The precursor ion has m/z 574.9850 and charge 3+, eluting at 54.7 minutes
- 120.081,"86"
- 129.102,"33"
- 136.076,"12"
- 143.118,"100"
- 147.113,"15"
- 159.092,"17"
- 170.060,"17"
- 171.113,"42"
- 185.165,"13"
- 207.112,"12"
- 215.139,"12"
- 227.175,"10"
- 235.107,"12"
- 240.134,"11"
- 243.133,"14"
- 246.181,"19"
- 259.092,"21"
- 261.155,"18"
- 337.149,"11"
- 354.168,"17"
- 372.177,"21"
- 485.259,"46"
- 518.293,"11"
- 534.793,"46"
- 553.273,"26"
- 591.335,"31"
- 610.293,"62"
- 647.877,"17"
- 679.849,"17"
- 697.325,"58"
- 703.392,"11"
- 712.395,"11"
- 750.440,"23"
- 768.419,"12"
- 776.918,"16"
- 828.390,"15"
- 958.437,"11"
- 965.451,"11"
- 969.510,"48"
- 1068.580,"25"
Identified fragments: 129.102 y1-H2O, 143.118 a2, 147.113 y1, 171.113 b2, 215.139 int(LE-CO), 227.175 int(LL), 243.133 int(LE), 259.092 int(EQ[Deamidated]), 261.155 y2, 354.168 int(LEQ[Deamidated]-H2O), 372.177 int(LEQ[Deamidated]), 485.259 y9++, 518.293 y4, 534.793 y10++, 591.335 y11++, 647.877 y12++, 703.392 y13-H2O++, 712.395 y13++, 776.918 y14++, 969.510 y9, 1068.580 y10
Matches:
#1 GLEQ[Deamidated]LLVGGSHLKENK 0.99
Modifications: deamidation on Q4
Elemental formula: C75H127N21O25
Precursor mass error: +1.1 ppm
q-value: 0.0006
Measured neutral mass: 1721.933 Da

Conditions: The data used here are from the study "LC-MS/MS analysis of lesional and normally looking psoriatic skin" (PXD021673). Organism(s): Homo sapiens. Sample details: material: healthy skin; clinical group: healthy volunteer. For digestion, trypsin was used. The instrument in this experiment was Q Exactive; ions were fragmented by HCD.